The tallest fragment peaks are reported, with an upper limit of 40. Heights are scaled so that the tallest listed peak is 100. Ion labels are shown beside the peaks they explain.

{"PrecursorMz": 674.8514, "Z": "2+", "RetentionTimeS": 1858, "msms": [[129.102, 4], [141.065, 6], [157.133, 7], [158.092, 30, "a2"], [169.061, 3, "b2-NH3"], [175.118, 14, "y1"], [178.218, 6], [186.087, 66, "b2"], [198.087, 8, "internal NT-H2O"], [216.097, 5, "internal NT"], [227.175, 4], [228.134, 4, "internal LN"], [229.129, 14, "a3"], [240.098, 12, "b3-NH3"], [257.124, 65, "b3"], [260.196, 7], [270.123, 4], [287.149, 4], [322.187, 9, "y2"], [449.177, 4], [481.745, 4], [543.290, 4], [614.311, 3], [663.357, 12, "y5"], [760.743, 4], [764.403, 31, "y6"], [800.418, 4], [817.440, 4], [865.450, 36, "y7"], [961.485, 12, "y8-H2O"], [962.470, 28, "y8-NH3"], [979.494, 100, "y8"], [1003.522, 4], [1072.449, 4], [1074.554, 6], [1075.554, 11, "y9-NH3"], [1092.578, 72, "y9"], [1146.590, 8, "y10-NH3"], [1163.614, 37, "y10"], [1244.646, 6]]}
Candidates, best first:
  NAALNTTNNLFR 0.99
Modifications: none
Calculated monoisotopic mass: 1347.6895 Da
Bonds covered: 8 of 11
Taxon: Flavobacterium johnsoniae
Measured neutral mass: 1347.688 Da
Order not fixed by the main ion series: N1-A2, N8-L10

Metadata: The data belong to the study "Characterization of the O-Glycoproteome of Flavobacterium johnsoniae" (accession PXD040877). The biological source of the sample is Flavobacterium johnsoniae UW101. Experimental condition: strain: UW101; extract: SDS-PAGE gel bands, trypsin digest. The sample was digested using trypsin. Measured on Orbitrap Fusion Lumos.